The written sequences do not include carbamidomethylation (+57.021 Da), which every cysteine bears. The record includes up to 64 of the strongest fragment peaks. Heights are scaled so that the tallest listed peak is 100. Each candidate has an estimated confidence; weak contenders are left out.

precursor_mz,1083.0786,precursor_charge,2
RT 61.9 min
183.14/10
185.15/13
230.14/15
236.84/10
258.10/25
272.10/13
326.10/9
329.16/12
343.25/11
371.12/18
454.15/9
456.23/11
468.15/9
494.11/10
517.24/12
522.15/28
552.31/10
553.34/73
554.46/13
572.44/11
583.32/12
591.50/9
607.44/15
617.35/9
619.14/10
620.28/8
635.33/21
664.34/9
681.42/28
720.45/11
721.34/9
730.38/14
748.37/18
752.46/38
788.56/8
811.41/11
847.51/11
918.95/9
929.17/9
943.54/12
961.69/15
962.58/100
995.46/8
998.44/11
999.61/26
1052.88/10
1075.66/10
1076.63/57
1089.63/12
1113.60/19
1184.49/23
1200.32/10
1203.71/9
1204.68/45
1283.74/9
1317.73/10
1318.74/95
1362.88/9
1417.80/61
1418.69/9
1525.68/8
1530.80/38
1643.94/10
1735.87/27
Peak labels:
* 185.15 = y1 +R[Label:13C(6)15N(4)]
* 272.10 = y2 +S
* 343.25 = y3 +A
* 456.23 = y4 +L
* 553.34 = y5 +P
* 681.42 = y6 +Q
* 752.46 = y7 +A
* 962.58 = y9 +PI
* 1076.63 = y10 +N
* 1204.68 = y11 +Q
* 1318.74 = y12 +N
* 1417.80 = y13 +V
* 1530.80 = y14 +L
* 1643.94 = y15 +L
* 522.15 = b4
* 635.33 = b5 +L
* 748.37 = b6 +L
* 847.51 = b7 +V
* 1089.63 = b9 +NQ
* 1203.71 = b10 +N
* 326.10 = y3-NH3
* 664.34 = y6-NH3
* 617.35 = b5-H2O
* 730.38 = b6-H2O
* 943.54 = b8-H2O
* 1283.74 = b11-NH3
* 720.45 = a6
* 554.46 = y5 isotope
* 1418.69 = y13 isotope
Proposed peptide: TYQELLVNQNPIAQPLASR[Label:13C(6)15N(4)]
Estimated probability: 0.99
Mods: a heavy SILAC label on R19; Molecular formula: C89[13C]6H155N23[15N]4O30; Error: -4.1 ppm; Cleavages seen: 14 of 18; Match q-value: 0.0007; Organism: Homo sapiens

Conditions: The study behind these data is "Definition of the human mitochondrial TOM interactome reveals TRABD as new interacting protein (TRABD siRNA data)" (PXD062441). The sample analysed here came from Homo sapiens. Conditions of this sample: strain: HEK293 Flp-In T-REx; material: whole cell lysate; medium: SILAC DMEM high glucose with 10% dialyzed FBS; time: 72 h after siRNA transfection; silac mix: TRABD siRNA versus non-targeting siRNA. Enzyme: trypsin. Run on Orbitrap Ascend, fragmented with HCD. Fragments were measured at unit resolution, so match them within 0.5 m/z.